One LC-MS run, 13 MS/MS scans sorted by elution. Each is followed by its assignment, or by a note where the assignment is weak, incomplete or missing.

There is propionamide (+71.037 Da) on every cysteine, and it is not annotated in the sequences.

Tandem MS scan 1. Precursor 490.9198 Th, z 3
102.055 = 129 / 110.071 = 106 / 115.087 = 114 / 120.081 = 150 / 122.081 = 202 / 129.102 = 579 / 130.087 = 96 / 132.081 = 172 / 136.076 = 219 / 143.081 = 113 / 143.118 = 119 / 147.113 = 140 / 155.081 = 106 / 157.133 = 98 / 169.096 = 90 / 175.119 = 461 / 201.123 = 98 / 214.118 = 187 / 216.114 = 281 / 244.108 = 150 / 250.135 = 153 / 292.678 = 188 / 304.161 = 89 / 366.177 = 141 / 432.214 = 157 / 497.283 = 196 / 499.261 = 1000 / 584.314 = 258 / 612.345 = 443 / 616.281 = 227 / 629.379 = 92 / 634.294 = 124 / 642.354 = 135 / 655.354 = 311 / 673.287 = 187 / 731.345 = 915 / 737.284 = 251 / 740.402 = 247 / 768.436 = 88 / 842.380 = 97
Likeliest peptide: IRNDIQPW[Oxidation]QER
Conf.: likely, 75%
Marked peaks:
- imm(E), 102.055
- y1, 175.119
- b4^2, 250.135
- y2, 304.161
- y5^2, 366.177
- y3, 432.214
- b4, 499.261
- b5, 612.345
- y4-H2O, 616.281
- y4, 634.294
- y5, 731.345
- b6, 740.402
- y6-NH3, 842.380

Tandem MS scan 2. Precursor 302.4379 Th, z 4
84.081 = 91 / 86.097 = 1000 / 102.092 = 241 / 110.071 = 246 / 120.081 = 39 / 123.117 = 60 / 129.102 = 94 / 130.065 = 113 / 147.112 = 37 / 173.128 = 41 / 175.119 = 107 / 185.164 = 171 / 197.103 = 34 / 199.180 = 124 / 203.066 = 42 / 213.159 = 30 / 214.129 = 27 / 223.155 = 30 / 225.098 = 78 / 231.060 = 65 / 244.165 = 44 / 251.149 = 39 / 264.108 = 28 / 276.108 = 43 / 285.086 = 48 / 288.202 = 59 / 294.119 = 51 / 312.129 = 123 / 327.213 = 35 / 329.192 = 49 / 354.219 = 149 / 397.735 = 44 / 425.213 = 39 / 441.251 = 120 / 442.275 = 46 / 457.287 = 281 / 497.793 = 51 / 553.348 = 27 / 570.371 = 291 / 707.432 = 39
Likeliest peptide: unassigned

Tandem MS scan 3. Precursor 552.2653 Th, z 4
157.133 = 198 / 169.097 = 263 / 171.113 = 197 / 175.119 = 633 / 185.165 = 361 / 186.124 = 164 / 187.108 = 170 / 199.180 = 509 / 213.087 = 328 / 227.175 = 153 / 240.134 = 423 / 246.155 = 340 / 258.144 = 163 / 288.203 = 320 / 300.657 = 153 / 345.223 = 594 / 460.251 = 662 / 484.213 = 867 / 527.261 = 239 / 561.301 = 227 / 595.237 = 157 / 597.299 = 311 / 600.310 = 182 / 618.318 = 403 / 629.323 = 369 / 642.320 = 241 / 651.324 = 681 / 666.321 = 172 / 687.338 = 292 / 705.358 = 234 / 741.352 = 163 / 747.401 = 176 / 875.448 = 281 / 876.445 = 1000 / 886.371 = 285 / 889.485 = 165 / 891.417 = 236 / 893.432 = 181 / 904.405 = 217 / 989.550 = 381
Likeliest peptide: EKGFTEPDPRDDLSGTDVAR as its M+1 isotope
Conf.: very likely, 90%
Marked peaks:
- int VA, 171.113
- y1, 175.119
- int KG, 186.124
- int PD, 213.087
- b2-H2O, 240.134
- y2, 246.155
- b2, 258.144
- y6-H2O^2, 300.657
- y3, 345.223
- y4, 460.251
- int DPRD, 484.213
- y5, 561.301
- int PRDDL, 597.299
- y6-H2O, 600.310
- y6, 618.318
- y12-H2O^2, 642.320
- y12^2, 651.324
- y7-H2O, 687.338
- y7, 705.358
- b8, 904.405

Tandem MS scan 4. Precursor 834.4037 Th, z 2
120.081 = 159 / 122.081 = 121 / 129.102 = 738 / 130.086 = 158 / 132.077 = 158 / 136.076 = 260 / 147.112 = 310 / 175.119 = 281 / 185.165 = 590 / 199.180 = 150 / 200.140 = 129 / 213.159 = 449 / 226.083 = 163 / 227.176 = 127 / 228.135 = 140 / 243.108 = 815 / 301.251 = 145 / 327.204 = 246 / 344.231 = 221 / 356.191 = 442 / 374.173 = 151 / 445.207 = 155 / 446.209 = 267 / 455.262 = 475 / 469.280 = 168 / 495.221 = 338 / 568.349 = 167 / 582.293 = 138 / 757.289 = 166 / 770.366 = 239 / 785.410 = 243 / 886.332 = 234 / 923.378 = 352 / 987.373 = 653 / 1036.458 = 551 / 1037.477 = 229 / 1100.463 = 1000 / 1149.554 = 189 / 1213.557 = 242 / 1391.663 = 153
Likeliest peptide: VINQILTEM[Oxidation]DGM[Dioxidation]GAK
Conf.: very likely, 85%
Marked peaks:
- y1-H2O, 129.102
- y1-NH3, 130.086
- y1, 147.112
- a2, 185.165
- int IL-CO, 199.180
- y2-H2O, 200.140
- b2, 213.159
- int IL, 227.176
- int IN, 228.135
- int NQ, 243.108
- b3, 327.204
- int INQ, 356.191
- b4, 455.262
- int INQI, 469.280
- y5, 495.221
- b5, 568.349
- y7, 757.289
- y8, 886.332
- y9-CH4SO, 923.378
- y9, 987.373
- y10-CH4SO, 1036.458
- y10, 1100.463
- y11-CH4SO, 1149.554
- y11, 1213.557

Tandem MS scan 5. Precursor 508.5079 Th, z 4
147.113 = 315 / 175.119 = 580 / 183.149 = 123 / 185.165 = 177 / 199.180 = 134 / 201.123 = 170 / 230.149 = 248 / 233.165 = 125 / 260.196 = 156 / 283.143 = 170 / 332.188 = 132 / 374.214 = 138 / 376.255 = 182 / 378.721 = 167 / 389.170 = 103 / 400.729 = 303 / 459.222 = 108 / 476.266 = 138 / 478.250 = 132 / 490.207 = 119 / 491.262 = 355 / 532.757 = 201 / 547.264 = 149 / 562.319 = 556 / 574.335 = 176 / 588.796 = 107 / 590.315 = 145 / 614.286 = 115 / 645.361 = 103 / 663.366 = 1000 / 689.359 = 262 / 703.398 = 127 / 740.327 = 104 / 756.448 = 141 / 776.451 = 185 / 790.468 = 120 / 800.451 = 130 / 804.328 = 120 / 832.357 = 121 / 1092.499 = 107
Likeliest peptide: M[Oxidation]PESQKDIFYITGESK[Methyl]K
Conf.: long shot, 35%
Marked peaks:
- y1, 147.113
- y6^2, 332.188
- y3, 376.255
- int SQKD, 459.222
- y5, 562.319
- y6-H2O, 645.361
- y6, 663.366
- y7, 776.451
- b7, 832.357
- b9, 1092.499

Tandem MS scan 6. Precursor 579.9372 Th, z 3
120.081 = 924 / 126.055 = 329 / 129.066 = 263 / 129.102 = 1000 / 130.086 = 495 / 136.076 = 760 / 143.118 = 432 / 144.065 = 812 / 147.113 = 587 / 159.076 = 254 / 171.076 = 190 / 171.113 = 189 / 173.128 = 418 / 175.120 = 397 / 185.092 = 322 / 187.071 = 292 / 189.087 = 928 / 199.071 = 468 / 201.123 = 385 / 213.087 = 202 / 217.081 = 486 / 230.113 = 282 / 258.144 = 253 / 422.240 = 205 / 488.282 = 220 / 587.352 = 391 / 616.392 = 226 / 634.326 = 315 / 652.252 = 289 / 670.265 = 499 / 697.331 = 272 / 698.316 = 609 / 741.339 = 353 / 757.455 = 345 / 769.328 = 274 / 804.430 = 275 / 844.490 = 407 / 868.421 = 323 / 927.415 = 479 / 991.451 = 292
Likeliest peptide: unidentified

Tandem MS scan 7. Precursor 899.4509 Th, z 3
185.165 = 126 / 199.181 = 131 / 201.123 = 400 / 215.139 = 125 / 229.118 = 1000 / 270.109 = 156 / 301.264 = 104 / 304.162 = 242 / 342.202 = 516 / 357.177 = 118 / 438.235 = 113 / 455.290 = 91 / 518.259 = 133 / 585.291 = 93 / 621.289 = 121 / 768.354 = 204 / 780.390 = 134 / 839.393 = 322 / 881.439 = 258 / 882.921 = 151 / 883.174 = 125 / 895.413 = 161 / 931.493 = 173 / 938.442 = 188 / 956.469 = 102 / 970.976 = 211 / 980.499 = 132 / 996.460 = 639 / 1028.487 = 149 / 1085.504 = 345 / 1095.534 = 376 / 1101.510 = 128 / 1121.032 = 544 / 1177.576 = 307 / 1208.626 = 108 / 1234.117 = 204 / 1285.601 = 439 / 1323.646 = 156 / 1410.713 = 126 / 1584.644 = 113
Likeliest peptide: VEIIANDQGNRVTPSYVAFTESER as its M+1 isotope
Conf.: near certain, 99%
Marked peaks:
- a2, 201.123
- b2, 229.118
- y2, 304.162
- b3, 342.202
- b4, 455.290
- int PSYVA, 518.259
- y5, 621.289
- y6, 768.354
- y7, 839.393
- y8, 938.442
- y17^2, 970.976
- y18^2, 1028.487
- y19^2, 1085.504
- y9, 1101.510
- y20^2, 1121.032
- y21^2, 1177.576
- y22^2, 1234.117
- y11, 1285.601
- b13, 1410.713

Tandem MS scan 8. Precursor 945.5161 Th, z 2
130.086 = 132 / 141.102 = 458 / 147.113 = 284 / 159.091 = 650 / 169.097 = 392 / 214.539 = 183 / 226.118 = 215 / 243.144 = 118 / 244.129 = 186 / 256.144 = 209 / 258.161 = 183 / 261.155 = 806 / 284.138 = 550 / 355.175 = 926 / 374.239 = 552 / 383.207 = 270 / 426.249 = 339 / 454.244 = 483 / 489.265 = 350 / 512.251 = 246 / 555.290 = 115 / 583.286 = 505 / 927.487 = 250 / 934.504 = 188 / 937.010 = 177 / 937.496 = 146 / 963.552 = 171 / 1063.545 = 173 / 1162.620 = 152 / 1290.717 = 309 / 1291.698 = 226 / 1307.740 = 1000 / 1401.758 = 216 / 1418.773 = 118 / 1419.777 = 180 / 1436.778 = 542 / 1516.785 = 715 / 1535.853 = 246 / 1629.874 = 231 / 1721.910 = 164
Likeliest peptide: APWVEPLR[Methyl]GPNGLDLNK
Conf.: very likely, 85%
Marked peaks:
- y1-NH3, 130.086
- a2, 141.102
- y1, 147.113
- imm(W), 159.091
- b2, 169.097
- y2-H2O, 243.144
- y2-NH3, 244.129
- int PW-CO, 256.144
- y2, 261.155
- int PW, 284.138
- b3, 355.175
- y3, 374.239
- int PWV, 383.207
- a4, 426.249
- b4, 454.244
- y4, 489.265
- int PWVE, 512.251
- a5, 555.290
- b5, 583.286
- y9, 927.487
- y12-NH3, 1290.717
- y12, 1307.740
- b13, 1401.758
- y13-H2O, 1418.773
- y13-H2O iso1, 1419.777
- y13, 1436.778
- b14, 1516.785
- y14, 1535.853
- b15, 1629.874

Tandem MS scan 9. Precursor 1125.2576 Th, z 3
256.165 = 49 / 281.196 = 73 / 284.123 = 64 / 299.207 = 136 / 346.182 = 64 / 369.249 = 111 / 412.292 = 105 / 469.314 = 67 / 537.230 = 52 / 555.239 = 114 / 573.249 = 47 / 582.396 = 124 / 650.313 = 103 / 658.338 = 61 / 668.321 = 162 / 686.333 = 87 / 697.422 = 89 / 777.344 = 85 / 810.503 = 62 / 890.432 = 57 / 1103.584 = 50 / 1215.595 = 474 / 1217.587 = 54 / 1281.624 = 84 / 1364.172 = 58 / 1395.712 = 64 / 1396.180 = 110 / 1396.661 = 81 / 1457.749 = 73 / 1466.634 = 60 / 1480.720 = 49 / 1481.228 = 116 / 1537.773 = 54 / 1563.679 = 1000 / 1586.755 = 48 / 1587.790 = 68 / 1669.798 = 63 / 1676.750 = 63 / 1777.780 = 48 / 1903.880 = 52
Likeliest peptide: AKVIGIDLGTTNSVVAVM[Oxidation]EGGKPEVITNSEGNR as its M+2 isotope
Conf.: very likely, 85%
Marked peaks:
- b3-H2O, 281.196
- b3, 299.207
- y3, 346.182
- int VVAV, 369.249
- b4, 412.292
- b5, 469.314
- b6, 582.396
- b7, 697.422
- y7, 777.344
- b8, 810.503
- y8, 890.432
- y11, 1215.595
- y25^2, 1281.624
- y14, 1457.749
- y29^2, 1480.720
- y29^2 iso1, 1481.228
- y15, 1586.755

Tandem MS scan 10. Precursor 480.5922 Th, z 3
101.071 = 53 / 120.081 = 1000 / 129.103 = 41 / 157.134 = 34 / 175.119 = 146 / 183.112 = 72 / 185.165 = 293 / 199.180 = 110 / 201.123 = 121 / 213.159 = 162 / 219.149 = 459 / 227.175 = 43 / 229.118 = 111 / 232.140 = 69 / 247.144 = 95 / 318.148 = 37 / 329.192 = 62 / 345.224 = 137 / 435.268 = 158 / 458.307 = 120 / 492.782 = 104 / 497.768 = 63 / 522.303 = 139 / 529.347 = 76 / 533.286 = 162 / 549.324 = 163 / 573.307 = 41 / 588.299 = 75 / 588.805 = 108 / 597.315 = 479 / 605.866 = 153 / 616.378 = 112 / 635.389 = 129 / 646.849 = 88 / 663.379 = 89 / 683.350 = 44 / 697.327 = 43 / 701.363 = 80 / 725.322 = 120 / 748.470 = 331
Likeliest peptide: FVQAGAEVSALLGR and a sodium ion in place of a proton (+21.982 Da), position not fixed by the fragments
Conf.: very likely, 90%
Marked peaks:
- imm(Q), 101.071
- imm(F), 120.081
- y1, 175.119
- int LL-CO, 199.180
- a2, 219.149
- int LL, 227.175
- y2, 232.140
- b2, 247.144
- y3, 345.224
- y4, 458.307
- y10^2, 497.768
- y5, 529.347
- y11^2, 533.286
- y12-NH3^2, 588.805
- y12^2, 597.315
- y6, 616.378
- y13^2, 646.849
- a7, 697.327
- b7, 725.322

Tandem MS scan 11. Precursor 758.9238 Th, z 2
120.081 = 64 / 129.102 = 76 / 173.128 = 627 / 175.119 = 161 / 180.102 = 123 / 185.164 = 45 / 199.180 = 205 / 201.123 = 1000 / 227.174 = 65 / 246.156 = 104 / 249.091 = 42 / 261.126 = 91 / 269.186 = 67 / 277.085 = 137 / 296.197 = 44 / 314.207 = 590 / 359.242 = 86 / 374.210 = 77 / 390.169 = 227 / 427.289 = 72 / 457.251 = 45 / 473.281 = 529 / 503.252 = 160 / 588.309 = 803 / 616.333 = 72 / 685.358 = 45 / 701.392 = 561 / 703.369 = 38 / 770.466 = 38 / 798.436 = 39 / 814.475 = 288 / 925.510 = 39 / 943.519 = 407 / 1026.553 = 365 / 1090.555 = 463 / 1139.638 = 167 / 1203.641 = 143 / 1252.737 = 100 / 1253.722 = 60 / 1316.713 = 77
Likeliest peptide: TVLIM[Oxidation]ELIN[Deamidated]NIAR
Conf.: very likely, 95%
Marked peaks:
- a2, 173.128
- y1, 175.119
- int LI-CO, 199.180
- b2, 201.123
- int LI, 227.174
- y2, 246.156
- int M[Oxidation]E-CO, 249.091
- int IM[Oxidation], 261.126
- int M[Oxidation]E, 277.085
- b3-H2O, 296.197
- b3, 314.207
- y3, 359.242
- int LIM[Oxidation], 374.210
- int IM[Oxidation]E, 390.169
- b4, 427.289
- y4, 473.281
- int LIM[Oxidation]E, 503.252
- y5, 588.309
- b6-H2O, 685.358
- y6, 701.392
- b6, 703.369
- b7-H2O, 798.436
- y7, 814.475
- y8-H2O, 925.510
- y8, 943.519
- b9-H2O, 1026.553
- y9, 1090.555
- y10-CH4SO, 1139.638
- y10, 1203.641
- y11, 1316.713

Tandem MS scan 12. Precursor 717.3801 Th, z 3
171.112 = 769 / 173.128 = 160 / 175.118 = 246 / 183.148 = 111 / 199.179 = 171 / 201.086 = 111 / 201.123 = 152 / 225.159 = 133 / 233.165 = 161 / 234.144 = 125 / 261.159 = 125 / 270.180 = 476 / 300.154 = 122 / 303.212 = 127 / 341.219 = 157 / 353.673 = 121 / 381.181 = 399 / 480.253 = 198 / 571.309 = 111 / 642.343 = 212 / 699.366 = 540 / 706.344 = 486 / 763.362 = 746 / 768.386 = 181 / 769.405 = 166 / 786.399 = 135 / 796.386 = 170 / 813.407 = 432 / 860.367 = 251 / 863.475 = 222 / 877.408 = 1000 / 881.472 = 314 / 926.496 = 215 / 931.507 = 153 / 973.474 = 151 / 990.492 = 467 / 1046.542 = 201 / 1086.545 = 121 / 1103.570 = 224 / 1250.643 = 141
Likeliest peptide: AVVAETGASLFLINGPEVM[Oxidation]SK as its M+1 isotope
Conf.: near certain, 99%
Marked peaks:
- b2, 171.112
- int SL-CO, 173.128
- int AE, 201.086
- int SL, 201.123
- int LF-CO, 233.165
- y2, 234.144
- int LF, 261.159
- b3, 270.180
- int VAE, 300.154
- b4, 341.219
- y6^2, 353.673
- y3, 381.181
- y4, 480.253
- b6, 571.309
- y6-CH4SO, 642.343
- b8, 699.366
- y6, 706.344
- y7, 763.362
- b9-H2O, 768.386
- b9, 786.399
- y8-CH4SO, 813.407
- y8, 877.408
- b10-H2O, 881.472
- y9-CH4SO, 926.496
- y9-NH3, 973.474
- y9, 990.492
- b11, 1046.542
- y10-NH3, 1086.545
- y10, 1103.570
- y11, 1250.643

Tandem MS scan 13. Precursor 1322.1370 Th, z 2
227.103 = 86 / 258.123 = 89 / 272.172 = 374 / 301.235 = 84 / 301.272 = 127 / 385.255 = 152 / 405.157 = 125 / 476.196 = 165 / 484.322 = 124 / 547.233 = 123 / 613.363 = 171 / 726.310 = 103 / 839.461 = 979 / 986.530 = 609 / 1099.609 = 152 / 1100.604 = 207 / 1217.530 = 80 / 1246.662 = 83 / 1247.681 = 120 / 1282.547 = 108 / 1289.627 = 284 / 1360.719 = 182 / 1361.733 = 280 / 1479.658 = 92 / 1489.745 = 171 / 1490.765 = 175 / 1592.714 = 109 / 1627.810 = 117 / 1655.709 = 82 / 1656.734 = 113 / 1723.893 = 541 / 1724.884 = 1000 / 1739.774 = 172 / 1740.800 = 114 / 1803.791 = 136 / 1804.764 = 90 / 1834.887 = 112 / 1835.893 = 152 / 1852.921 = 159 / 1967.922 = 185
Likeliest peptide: AWM[Oxidation]AAQDQPHENFIFPEEVLPR as its M+2 isotope
Conf.: very likely, 85%
Close rivals: AWM[Oxidation]AAQDQ[Deamidated]PHENFIFPEEVLPR as its M+1 isotope (long shot, 5%)
Marked peaks under the best match:
- int PE, 227.103
- b2, 258.123
- y2, 272.172
- y3, 385.255
- b3, 405.157
- b4, 476.196
- y4, 484.322
- b5, 547.233
- y5, 613.363
- y7, 839.461
- y8, 986.530
- y9, 1099.609
- y9 iso1, 1100.604
- b11-CH4SO, 1217.530
- y10, 1246.662
- y11, 1360.719
- y11 iso1, 1361.733
- y12, 1489.745
- b14, 1655.709
- y14, 1723.893
- y14 iso1, 1724.884
- y15-NH3, 1834.887
- y15-NH3 iso1, 1835.893

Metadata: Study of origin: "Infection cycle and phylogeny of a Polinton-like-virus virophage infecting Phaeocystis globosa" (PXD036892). Sample details: method: Q Exactive HF. Digestion protease: trypsin. The spectra were recorded with HCD fragmentation.